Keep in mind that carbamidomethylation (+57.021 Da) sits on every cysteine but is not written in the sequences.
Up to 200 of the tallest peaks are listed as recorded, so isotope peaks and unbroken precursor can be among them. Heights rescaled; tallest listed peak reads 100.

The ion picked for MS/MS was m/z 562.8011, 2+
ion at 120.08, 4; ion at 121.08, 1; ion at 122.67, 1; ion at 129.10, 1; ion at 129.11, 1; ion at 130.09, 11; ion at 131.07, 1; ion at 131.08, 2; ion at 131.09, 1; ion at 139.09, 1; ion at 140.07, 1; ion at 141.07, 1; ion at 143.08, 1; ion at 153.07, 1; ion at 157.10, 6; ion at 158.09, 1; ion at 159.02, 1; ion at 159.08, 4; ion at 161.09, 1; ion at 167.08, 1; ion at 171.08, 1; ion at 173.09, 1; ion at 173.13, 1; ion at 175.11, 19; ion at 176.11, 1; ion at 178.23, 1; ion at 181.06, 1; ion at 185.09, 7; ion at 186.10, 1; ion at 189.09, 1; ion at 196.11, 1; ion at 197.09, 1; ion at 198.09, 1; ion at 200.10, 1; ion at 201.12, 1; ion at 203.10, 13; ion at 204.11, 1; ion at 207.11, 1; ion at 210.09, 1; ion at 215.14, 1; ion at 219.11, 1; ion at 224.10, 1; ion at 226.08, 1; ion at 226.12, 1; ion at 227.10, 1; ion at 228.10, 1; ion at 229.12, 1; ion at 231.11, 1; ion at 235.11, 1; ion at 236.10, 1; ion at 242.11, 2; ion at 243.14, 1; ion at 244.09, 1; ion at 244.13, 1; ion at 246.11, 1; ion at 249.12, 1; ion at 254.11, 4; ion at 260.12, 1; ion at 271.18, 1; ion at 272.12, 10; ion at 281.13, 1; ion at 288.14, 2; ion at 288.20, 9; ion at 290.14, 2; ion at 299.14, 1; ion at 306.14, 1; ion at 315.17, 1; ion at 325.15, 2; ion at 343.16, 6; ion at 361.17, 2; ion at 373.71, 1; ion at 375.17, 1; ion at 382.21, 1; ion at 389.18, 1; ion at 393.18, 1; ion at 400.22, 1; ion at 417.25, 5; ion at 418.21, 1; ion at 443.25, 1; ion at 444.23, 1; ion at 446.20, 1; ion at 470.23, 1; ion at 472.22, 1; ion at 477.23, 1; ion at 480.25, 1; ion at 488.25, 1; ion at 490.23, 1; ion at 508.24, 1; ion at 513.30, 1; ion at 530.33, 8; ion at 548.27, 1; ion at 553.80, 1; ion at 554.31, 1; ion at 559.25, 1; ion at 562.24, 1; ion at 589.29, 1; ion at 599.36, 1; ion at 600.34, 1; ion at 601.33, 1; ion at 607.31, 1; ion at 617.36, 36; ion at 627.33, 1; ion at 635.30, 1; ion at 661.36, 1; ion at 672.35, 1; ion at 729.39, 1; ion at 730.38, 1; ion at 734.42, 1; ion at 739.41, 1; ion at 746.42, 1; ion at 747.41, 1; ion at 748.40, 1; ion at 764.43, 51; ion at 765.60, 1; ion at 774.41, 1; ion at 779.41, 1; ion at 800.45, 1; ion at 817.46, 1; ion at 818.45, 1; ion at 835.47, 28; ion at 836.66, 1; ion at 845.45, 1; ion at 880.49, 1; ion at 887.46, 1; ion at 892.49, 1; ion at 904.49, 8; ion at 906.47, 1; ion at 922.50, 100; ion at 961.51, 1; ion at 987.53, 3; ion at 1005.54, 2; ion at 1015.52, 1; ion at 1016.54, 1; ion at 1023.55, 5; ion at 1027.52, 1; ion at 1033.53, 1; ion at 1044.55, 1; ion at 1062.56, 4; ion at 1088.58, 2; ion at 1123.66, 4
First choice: TTSAFSLELR, confident
Theoretical neutral mass: 1123.5873 Da | Precursor error: +0.3 ppm | Intensity explained: 84% | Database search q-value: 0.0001 | Observed mass: 1123.588 Da | Residues whose order the peaks leave open: L9-R10
Explained peaks: y2 = 288.20, y3 = 417.25, y4 = 530.33, y5 = 617.36, y6 = 764.43, y7 = 835.47, y8 = 922.50, y9 = 1023.55, b2 = 203.10, b3 = 290.14, b4 = 361.17, b5 = 508.24, y1-NH3 = 158.09, y2-NH3 = 271.18, y3-NH3 = 400.22, y4-NH3 = 513.30, y5-H2O = 599.36, y5-NH3 = 600.34, y6-H2O = 746.42, y6-NH3 = 747.41, y6-H2O++ = 373.71, y7-H2O = 817.46, y8-H2O = 904.49, y9-H2O = 1005.54, b2-H2O = 185.09, b3-H2O = 272.12, b4-H2O = 343.16, b5-H2O = 490.23, a2 = 175.11, a5 = 480.25, prec-H2O++ = 553.80, internal SA-CO = 131.08, internal SA-H2O = 141.07, internal SA = 159.08, internal TS-CO = 161.09, internal TS-H2O = 171.08, internal SL-CO = 173.13, internal TS = 189.09, internal SL = 201.12, internal FS-CO = 207.11, internal LE-CO = 215.14, internal AF = 219.11, internal FS = 235.11, internal LE = 243.14, internal SAF-H2O = 288.14, internal SAF = 306.14, internal SAFS = 393.18, internal SLEL = 443.25, internal FSLE = 477.23, F immonium = 120.08, R immonium = 129.11, F immonium isotope = 121.08, a2 isotope = 176.11, b2-H2O isotope = 186.10, b2 isotope = 204.11

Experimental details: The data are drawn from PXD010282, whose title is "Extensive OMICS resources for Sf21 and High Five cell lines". The study's record names Spodoptera frugiperda and Trichoplusia ni. Sample details: strain: High Five; material: cells; extract: tryptic peptides, high pH reversed-phase prefractionated; method: MaxQuant Andromeda peak list, HCD FTMS. Enzyme: trypsin. Charge deconvolution was applied to those fragments whose charge was readable.